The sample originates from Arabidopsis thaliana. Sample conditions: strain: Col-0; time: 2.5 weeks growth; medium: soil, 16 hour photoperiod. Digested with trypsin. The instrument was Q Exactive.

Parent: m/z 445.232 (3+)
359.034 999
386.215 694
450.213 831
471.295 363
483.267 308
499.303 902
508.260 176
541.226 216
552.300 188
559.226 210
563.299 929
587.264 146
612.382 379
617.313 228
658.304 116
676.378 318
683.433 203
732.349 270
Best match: VSEAEAALLQM[+15.9949]R (probable)
PTMs: oxidation on M11
Elemental formula: C55H96N16O20S
Theoretical neutral mass: 1332.6708 Da
Matched intensity: 46%
Neutral mass: 1332.674 Da
Order not fixed by the main ion series: V1-A6, Q10-R12
Annotation:
y(4): 563.299
y(3): 450.213
y(3)-CH4SO: 386.215
y(5)-CH4SO: 612.382
y(5): 676.378
b(6): 587.264
b(7): 658.304